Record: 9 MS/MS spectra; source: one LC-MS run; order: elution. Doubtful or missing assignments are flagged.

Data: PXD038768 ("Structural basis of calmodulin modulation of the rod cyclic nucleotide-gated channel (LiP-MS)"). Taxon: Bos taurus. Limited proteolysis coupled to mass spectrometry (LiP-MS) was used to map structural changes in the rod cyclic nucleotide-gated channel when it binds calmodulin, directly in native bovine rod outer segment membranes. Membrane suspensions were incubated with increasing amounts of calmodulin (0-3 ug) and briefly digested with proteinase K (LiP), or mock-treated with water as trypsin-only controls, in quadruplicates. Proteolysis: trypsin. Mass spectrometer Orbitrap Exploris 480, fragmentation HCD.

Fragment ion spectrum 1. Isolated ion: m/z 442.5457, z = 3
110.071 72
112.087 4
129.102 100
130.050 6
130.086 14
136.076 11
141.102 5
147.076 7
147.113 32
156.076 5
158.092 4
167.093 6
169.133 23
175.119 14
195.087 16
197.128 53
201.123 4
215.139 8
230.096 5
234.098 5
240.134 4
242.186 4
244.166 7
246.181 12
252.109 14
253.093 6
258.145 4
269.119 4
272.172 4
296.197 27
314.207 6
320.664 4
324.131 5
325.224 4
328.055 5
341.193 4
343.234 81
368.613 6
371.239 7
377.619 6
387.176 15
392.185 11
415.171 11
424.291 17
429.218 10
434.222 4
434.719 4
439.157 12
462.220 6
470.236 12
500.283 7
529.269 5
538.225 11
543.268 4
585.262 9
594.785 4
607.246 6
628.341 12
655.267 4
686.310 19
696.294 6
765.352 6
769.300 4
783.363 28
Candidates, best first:
* HGGYKPTDEH[Carbamidomethyl]K | leaning
Annotation:
110.071 72 imm(H)
112.087 4 unassigned
129.102 100 y1-H2O
130.050 6 unassigned
130.086 14 y1-NH3
136.076 11 imm(Y)
141.102 5 unassigned
147.076 7 unassigned
147.113 32 y1
156.076 5 unassigned
158.092 4 unassigned
167.093 6 a2
169.133 23 unassigned
175.119 14 unassigned
195.087 16 b2
197.128 53 unassigned
201.123 4 unassigned
215.139 8 unassigned
230.096 5 unassigned
234.098 5 b3-H2O
240.134 4 unassigned
242.186 4 unassigned
244.166 7 unassigned
246.181 12 unassigned
252.109 14 b3
253.093 6 unassigned
258.145 4 unassigned
269.119 4 unassigned
272.172 4 unassigned
296.197 27 unassigned
314.207 6 unassigned
320.664 4 b6++
324.131 5 unassigned
325.224 4 unassigned
328.055 5 unassigned
341.193 4 y2
343.234 81 unassigned
368.613 6 unassigned
371.239 7 unassigned
377.619 6 unassigned
387.176 15 a4
392.185 11 y6++
415.171 11 b4
424.291 17 unassigned
429.218 10 unassigned
434.222 4 unassigned
434.719 4 unassigned
439.157 12 int(DEH[Carbamidomethyl])
462.220 6 unassigned
470.236 12 y3
500.283 7 unassigned
529.269 5 unassigned
538.225 11 unassigned
543.268 4 b5
585.262 9 y4
594.785 4 y10++
607.246 6 unassigned
628.341 12 unassigned
655.267 4 unassigned
686.310 19 y5
696.294 6 unassigned
765.352 6 y6-H2O
769.300 4 unassigned
783.363 28 y6

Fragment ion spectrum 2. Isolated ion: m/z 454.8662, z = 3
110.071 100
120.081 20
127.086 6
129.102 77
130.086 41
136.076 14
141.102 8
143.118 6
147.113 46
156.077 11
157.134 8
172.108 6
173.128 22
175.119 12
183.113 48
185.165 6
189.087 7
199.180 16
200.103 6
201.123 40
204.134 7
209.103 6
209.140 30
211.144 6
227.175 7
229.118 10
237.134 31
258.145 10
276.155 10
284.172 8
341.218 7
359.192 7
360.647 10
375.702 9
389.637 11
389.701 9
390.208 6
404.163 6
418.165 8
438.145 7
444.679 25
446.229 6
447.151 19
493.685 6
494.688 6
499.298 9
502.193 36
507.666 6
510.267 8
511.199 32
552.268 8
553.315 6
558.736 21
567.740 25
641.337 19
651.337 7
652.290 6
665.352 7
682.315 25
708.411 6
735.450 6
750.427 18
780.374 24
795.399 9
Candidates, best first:
* EVIDAAESPEHK with a calcium ion in place of two protons (+37.947 Da); the site is not settled | fairly confident
Annotation:
110.071 100 imm(H)
120.081 20 unassigned
127.086 6 unassigned
129.102 77 y1-H2O
130.086 41 y1-NH3
136.076 14 unassigned
141.102 8 unassigned
143.118 6 unassigned
147.113 46 y1
156.077 11 unassigned
157.134 8 unassigned
172.108 6 unassigned
173.128 22 unassigned
175.119 12 unassigned
183.113 48 unassigned
185.165 6 unassigned
189.087 7 unassigned
199.180 16 unassigned
200.103 6 unassigned
201.123 40 a2
204.134 7 unassigned
209.103 6 unassigned
209.140 30 unassigned
211.144 6 unassigned
227.175 7 unassigned
229.118 10 b2
237.134 31 unassigned
258.145 10 unassigned
276.155 10 unassigned
284.172 8 y2
341.218 7 unassigned
359.192 7 unassigned
360.647 10 unassigned
375.702 9 unassigned
389.637 11 unassigned
389.701 9 unassigned
390.208 6 unassigned
404.163 6 unassigned
418.165 8 y7++
438.145 7 unassigned
444.679 25 y8-H2O++
446.229 6 unassigned
447.151 19 unassigned
493.685 6 unassigned
494.688 6 unassigned
499.298 9 unassigned
502.193 36 y9-H2O++
507.666 6 unassigned
510.267 8 y4
511.199 32 y9++
552.268 8 unassigned
553.315 6 unassigned
558.736 21 y10-H2O++
567.740 25 y10++
641.337 19 unassigned
651.337 7 unassigned
652.290 6 unassigned
665.352 7 unassigned
682.315 25 unassigned
708.411 6 unassigned
735.450 6 unassigned
750.427 18 unassigned
780.374 24 unassigned
795.399 9 unassigned

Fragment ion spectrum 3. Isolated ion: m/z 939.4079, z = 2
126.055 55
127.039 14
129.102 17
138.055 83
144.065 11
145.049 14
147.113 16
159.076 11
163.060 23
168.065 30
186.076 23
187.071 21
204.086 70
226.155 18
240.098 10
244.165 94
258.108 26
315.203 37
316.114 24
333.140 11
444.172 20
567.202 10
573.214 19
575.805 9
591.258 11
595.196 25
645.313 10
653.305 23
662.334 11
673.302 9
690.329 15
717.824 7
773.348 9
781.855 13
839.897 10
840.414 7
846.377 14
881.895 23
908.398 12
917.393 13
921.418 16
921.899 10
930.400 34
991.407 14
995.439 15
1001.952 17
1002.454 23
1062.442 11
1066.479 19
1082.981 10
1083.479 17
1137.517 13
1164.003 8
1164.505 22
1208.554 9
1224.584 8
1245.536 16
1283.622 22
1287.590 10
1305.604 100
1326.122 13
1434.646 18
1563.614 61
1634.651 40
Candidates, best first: no reliable match

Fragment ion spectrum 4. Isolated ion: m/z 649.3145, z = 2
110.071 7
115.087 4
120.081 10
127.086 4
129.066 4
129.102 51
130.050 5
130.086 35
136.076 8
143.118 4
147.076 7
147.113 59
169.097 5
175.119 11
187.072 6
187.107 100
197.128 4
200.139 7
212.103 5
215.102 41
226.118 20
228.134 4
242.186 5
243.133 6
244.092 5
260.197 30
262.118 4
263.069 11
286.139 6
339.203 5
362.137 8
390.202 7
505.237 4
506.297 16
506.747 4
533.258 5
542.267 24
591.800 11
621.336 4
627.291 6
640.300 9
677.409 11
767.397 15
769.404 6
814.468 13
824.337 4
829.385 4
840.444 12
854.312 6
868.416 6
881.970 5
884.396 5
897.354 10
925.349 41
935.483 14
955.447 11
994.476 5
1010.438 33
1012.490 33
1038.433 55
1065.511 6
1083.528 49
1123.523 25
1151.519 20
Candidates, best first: none found

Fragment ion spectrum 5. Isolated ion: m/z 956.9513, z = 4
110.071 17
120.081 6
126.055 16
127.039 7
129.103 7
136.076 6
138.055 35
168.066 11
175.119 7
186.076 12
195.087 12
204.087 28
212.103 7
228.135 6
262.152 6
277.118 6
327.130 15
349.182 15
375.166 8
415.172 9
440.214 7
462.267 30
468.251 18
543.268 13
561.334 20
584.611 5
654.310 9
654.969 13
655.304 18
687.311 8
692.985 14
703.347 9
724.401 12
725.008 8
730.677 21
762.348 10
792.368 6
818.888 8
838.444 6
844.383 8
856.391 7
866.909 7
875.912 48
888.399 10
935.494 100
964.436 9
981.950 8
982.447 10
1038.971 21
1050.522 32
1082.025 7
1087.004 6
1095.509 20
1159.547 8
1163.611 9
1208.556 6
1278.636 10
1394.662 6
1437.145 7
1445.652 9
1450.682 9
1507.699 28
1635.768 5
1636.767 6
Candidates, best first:
* HGGYKPTDEH[Carbamidomethyl]KTDLNPDNLQGGDDLDPNYVLSSR | tentative
* HGGYKPTDEHK[Carbamidomethyl]TDLNPDNLQGGDDLDPNYVLSSR | doubtful
* HGGYKPTDE[Carbamidomethyl]HKTDLNPDNLQGGDDLDPNYVLSSR | doubtful
Annotation under the best match:
110.071 17 imm(H)
120.081 6 unassigned
126.055 16 unassigned
127.039 7 unassigned
129.103 7 unassigned
136.076 6 imm(Y)
138.055 35 unassigned
168.066 11 unassigned
175.119 7 y1
186.076 12 unassigned
195.087 12 b2
204.087 28 unassigned
212.103 7 int(NP)
228.135 6 int(LN)
262.152 6 y2
277.118 6 unassigned
327.130 15 int(NPD)
349.182 15 y3
375.166 8 int(PNY)
415.172 9 b4
440.214 7 int(DLNP)
462.267 30 y4
468.251 18 y8++
543.268 13 b5
561.334 20 y5
584.611 5 unassigned
654.310 9 b11++
654.969 13 b17+++
655.304 18 b17+++ M+1
687.311 8 unassigned
692.985 14 b18+++
703.347 9 unassigned
724.401 12 y6
725.008 8 unassigned
730.677 21 b19+++
762.348 10 b13++
792.368 6 b21+++
818.888 8 b14++
838.444 6 y7
844.383 8 unassigned
856.391 7 b8
866.909 7 b15-H2O++
875.912 48 b15++
888.399 10 unassigned
935.494 100 y8
964.436 9 unassigned
981.950 8 b17++
982.447 10 b17++ M+1
1038.971 21 b18++
1050.522 32 y9
1082.025 7 unassigned
1087.004 6 b19-NH3++
1095.509 20 b19++
1159.547 8 b20++
1163.611 9 y10
1208.556 6 unassigned
1278.636 10 y11
1394.662 6 unassigned
1437.145 7 b26-NH3++
1445.652 9 b26++
1450.682 9 y13
1507.699 28 y14
1635.768 5 y15
1636.767 6 b14

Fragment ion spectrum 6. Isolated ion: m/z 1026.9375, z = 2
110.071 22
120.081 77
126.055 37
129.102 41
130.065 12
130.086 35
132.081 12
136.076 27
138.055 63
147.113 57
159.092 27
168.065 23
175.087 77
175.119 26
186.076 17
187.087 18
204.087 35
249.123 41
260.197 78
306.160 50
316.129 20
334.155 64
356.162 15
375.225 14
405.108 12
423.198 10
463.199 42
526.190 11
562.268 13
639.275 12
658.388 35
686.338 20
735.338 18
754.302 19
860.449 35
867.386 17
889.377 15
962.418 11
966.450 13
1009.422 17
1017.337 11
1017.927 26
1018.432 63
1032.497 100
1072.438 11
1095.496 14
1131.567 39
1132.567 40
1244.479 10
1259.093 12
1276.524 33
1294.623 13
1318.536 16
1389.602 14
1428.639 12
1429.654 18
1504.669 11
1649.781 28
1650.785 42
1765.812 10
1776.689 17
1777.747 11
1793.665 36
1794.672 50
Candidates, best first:
* EFSGENLGFWEAC[Carbamidomethyl]EDLK, carrying a sodium ion in place of a proton (+21.982 Da) at an undetermined site | fairly confident
Annotation:
110.071 22 unassigned
120.081 77 imm(F)
126.055 37 unassigned
129.102 41 y1-H2O
130.065 12 unassigned
130.086 35 y1-NH3
132.081 12 unassigned
136.076 27 unassigned
138.055 63 unassigned
147.113 57 y1
159.092 27 imm(W)
168.065 23 unassigned
175.087 77 unassigned
175.119 26 unassigned
186.076 17 unassigned
187.087 18 unassigned
204.087 35 unassigned
249.123 41 a2
260.197 78 y2
306.160 50 unassigned
316.129 20 unassigned
334.155 64 unassigned
356.162 15 unassigned
375.225 14 y3
405.108 12 int(C[Carbamidomethyl]ED)
423.198 10 unassigned
463.199 42 unassigned
526.190 11 unassigned
562.268 13 unassigned
639.275 12 unassigned
658.388 35 unassigned
686.338 20 unassigned
735.338 18 y6
754.302 19 unassigned
860.449 35 unassigned
867.386 17 unassigned
889.377 15 unassigned
962.418 11 y16++
966.450 13 unassigned
1009.422 17 unassigned
1017.337 11 unassigned
1017.927 26 prec-H2O++
1018.432 63 prec-NH3++
1032.497 100 unassigned
1072.438 11 y8
1095.496 14 unassigned
1131.567 39 unassigned
1132.567 40 unassigned
1244.479 10 unassigned
1259.093 12 unassigned
1276.524 33 y10
1294.623 13 unassigned
1318.536 16 b11
1389.602 14 y11
1428.639 12 unassigned
1429.654 18 unassigned
1504.669 11 unassigned
1649.781 28 unassigned
1650.785 42 unassigned
1765.812 10 unassigned
1776.689 17 unassigned
1777.747 11 unassigned
1793.665 36 b15
1794.672 50 b15 M+1

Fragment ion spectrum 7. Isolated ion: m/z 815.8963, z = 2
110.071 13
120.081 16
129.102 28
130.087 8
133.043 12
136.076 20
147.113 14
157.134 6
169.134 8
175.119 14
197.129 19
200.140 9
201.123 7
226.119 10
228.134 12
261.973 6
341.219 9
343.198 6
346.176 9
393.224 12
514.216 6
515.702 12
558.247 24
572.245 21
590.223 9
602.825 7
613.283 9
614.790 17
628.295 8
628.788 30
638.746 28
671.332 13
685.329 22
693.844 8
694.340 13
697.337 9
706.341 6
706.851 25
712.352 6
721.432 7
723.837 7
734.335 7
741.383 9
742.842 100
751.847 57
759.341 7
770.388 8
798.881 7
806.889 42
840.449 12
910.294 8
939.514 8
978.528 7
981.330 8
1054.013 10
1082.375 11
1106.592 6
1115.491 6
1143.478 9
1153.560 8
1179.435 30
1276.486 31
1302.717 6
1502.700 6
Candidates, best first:
* LANQYLEC[Carbamidomethyl]LILDK plus a calcium ion in place of two protons (+37.947 Da), site not determined | tentative
Annotation:
110.071 13 unassigned
120.081 16 unassigned
129.102 28 y1-H2O
130.087 8 y1-NH3
133.043 12 imm(C(cam))
136.076 20 imm(Y)
147.113 14 y1
157.134 6 a2
169.134 8 unassigned
175.119 14 unassigned
197.129 19 unassigned
200.140 9 unassigned
201.123 7 unassigned
226.119 10 unassigned
228.134 12 unassigned
261.973 6 unassigned
341.219 9 unassigned
343.198 6 unassigned
346.176 9 unassigned
393.224 12 unassigned
514.216 6 unassigned
515.702 12 unassigned
558.247 24 unassigned
572.245 21 unassigned
590.223 9 unassigned
602.825 7 unassigned
613.283 9 unassigned
614.790 17 unassigned
628.295 8 unassigned
628.788 30 unassigned
638.746 28 unassigned
671.332 13 unassigned
685.329 22 unassigned
693.844 8 unassigned
694.340 13 unassigned
697.337 9 unassigned
706.341 6 unassigned
706.851 25 unassigned
712.352 6 unassigned
721.432 7 unassigned
723.837 7 y11++
734.335 7 unassigned
741.383 9 unassigned
742.842 100 unassigned
751.847 57 unassigned
759.341 7 y12++
770.388 8 unassigned
798.881 7 unassigned
806.889 42 prec-H2O++
840.449 12 unassigned
910.294 8 unassigned
939.514 8 unassigned
978.528 7 unassigned
981.330 8 unassigned
1054.013 10 unassigned
1082.375 11 unassigned
1106.592 6 unassigned
1115.491 6 a9
1143.478 9 b9
1153.560 8 unassigned
1179.435 30 unassigned
1276.486 31 unassigned
1302.717 6 unassigned
1502.700 6 unassigned

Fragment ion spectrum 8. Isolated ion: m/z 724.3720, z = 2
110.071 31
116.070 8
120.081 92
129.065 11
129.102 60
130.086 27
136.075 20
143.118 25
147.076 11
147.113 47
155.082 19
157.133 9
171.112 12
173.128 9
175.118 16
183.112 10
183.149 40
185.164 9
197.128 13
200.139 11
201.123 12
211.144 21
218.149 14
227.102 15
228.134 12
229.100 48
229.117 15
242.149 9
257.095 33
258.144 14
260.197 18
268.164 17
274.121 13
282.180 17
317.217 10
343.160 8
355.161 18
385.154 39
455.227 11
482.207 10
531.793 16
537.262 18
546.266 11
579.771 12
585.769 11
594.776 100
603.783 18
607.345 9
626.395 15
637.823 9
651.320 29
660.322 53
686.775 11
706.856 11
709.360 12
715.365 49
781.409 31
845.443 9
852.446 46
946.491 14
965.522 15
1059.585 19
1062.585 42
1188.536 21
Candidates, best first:
* PGIVELPSLEDLK + a calcium ion in place of two protons (+37.947 Da) (site open) | doubtful
Annotation:
110.071 31 unassigned
116.070 8 unassigned
120.081 92 unassigned
129.065 11 unassigned
129.102 60 y1-H2O
130.086 27 y1-NH3
136.075 20 unassigned
143.118 25 unassigned
147.076 11 unassigned
147.113 47 y1
155.082 19 b2
157.133 9 unassigned
171.112 12 unassigned
173.128 9 unassigned
175.118 16 unassigned
183.112 10 unassigned
183.149 40 unassigned
185.164 9 unassigned
197.128 13 unassigned
200.139 11 unassigned
201.123 12 unassigned
211.144 21 unassigned
218.149 14 unassigned
227.102 15 unassigned
228.134 12 unassigned
229.100 48 unassigned
229.117 15 unassigned
242.149 9 unassigned
257.095 33 unassigned
258.144 14 unassigned
260.197 18 y2
268.164 17 b3
274.121 13 unassigned
282.180 17 unassigned
317.217 10 unassigned
343.160 8 unassigned
355.161 18 unassigned
385.154 39 unassigned
455.227 11 unassigned
482.207 10 unassigned
531.793 16 unassigned
537.262 18 unassigned
546.266 11 unassigned
579.771 12 unassigned
585.769 11 unassigned
594.776 100 unassigned
603.783 18 unassigned
607.345 9 unassigned
626.395 15 unassigned
637.823 9 unassigned
651.320 29 unassigned
660.322 53 unassigned
686.775 11 unassigned
706.856 11 unassigned
709.360 12 unassigned
715.365 49 prec-H2O++
781.409 31 unassigned
845.443 9 unassigned
852.446 46 unassigned
946.491 14 unassigned
965.522 15 unassigned
1059.585 19 unassigned
1062.585 42 unassigned
1188.536 21 b11

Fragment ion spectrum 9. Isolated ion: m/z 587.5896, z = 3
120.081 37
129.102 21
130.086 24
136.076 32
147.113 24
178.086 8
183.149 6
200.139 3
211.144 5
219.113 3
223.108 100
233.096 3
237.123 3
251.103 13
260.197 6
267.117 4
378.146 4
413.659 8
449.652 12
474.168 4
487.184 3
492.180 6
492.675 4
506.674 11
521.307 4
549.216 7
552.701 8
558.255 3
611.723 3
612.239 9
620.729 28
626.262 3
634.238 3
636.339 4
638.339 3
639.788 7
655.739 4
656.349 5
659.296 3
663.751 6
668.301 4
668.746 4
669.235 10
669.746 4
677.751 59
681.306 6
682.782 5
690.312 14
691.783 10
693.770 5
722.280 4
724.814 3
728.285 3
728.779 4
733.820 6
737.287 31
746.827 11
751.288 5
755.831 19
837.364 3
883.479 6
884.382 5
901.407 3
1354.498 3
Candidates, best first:
* SYMTYVDNIDNFLK and a calcium ion in place of two protons (+37.947 Da), position not fixed by the fragments | fairly confident
Annotation:
120.081 37 imm(F)
129.102 21 y1-H2O
130.086 24 y1-NH3
136.076 32 imm(Y)
147.113 24 y1
178.086 8 unassigned
183.149 6 unassigned
200.139 3 unassigned
211.144 5 unassigned
219.113 3 unassigned
223.108 100 a2
233.096 3 int(MT)
237.123 3 unassigned
251.103 13 b2
260.197 6 y2
267.117 4 unassigned
378.146 4 unassigned
413.659 8 unassigned
449.652 12 unassigned
474.168 4 unassigned
487.184 3 unassigned
492.180 6 unassigned
492.675 4 unassigned
506.674 11 unassigned
521.307 4 y4
549.216 7 unassigned
552.701 8 unassigned
558.255 3 y9++
611.723 3 unassigned
612.239 9 unassigned
620.729 28 unassigned
626.262 3 unassigned
634.238 3 unassigned
636.339 4 y5
638.339 3 unassigned
639.788 7 y10++
655.739 4 unassigned
656.349 5 unassigned
659.296 3 unassigned
663.751 6 unassigned
668.301 4 unassigned
668.746 4 unassigned
669.235 10 unassigned
669.746 4 unassigned
677.751 59 unassigned
681.306 6 y11-H2O++
682.782 5 unassigned
690.312 14 y11++
691.783 10 unassigned
693.770 5 unassigned
722.280 4 unassigned
724.814 3 unassigned
728.285 3 unassigned
728.779 4 unassigned
733.820 6 unassigned
737.287 31 unassigned
746.827 11 y12-H2O++
751.288 5 unassigned
755.831 19 y12++
837.364 3 y13++
883.479 6 unassigned
884.382 5 unassigned
901.407 3 unassigned
1354.498 3 b11